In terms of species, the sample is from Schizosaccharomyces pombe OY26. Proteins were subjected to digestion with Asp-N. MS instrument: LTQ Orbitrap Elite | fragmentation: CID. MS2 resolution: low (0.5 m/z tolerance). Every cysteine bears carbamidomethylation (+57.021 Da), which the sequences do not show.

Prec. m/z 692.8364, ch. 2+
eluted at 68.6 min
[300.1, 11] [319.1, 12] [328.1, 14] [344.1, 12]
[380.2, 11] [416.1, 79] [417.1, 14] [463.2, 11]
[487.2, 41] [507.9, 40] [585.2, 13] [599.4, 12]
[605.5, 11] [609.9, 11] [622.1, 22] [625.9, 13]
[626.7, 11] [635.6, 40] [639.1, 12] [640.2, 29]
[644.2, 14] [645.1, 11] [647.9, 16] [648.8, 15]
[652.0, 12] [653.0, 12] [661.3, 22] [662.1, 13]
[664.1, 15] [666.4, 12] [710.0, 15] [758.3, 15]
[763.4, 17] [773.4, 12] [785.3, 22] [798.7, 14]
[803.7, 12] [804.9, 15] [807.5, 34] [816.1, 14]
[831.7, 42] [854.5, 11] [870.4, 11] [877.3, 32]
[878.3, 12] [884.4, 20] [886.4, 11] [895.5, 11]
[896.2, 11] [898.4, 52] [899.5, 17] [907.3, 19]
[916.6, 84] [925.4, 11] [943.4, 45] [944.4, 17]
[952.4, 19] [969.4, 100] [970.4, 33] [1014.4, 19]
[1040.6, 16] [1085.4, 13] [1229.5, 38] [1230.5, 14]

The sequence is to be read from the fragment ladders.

Precursor m/z 692.8364 at 2+ works out to 1383.658 Da neutral mass.

y ions in order from the C-terminus, measured from water plus a proton (19.018):
y2 319.1: +300.1 = a gap (could be H + Y, or N + W, in either order)
y3 416.1: +97.0 = P
y4 487.2: +71.1 = A
y6 763.4: +276.2 = a gap (could be E + F, or E + M(+15.99), or L/I + Y, in either order)
y7 877.3: +113.9 = N
y8 1014.4: +137.1 = H
y9 1085.4: +71.0 = A
From the final y ion to the full peptide (MH+): 299.3 = a gap (could be L/I + W, in either order)

The b-ion series, read from the N-terminus, with a start of 1.007 (one proton):
b? 300.1: +299.1 = a gap (could be L/I + W, in either order)
b? 622.1: +322.0 = residues left unassigned
b? 785.3: +163.2 = Y
b? 898.4: +113.1 = L/I
b? 969.4: +71.0 = A
b? 1229.5: +260.1 = a gap (could be E + M, or F + L/I, or L/I + M(+15.99), or P + Y, in either order)
MH+ - H2O - last b ion: 137.2 = H

From b 1229.5, y 319.1 and the neutral mass: 162.9 = Y

The steps fix [gap 299.1]AHNYLAPYH, where a mass stands for residues that they leave open. Any L could be I.

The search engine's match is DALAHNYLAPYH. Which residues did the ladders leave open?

DAL accounts for the 299.1 gap (calc. 299.148).
Total: 1383.657 Da calculated, 1383.658 Da from the precursor.

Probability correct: 0.99
Fragment annotation: [(319.1, "y2"), (416.1, "y3"), (487.2, "y4"), (763.4, "y6"), (877.3, "y7"), (1014.4, "y8"), (507.9, "y8^2"), (1085.4, "y9"), (635.6, "y11^2"), (300.1, "b3"), (622.1, "b6"), (785.3, "b7"), (898.4, "b8"), (969.4, "b9"), (1229.5, "b11"), (952.4, "b9-NH3"), (870.4, "a8"), (417.1, "y3 M+1"), (878.3, "y7 M+1"), (899.5, "b8 M+1"), (970.4, "b9 M+1"), (1230.5, "b11 M+1")]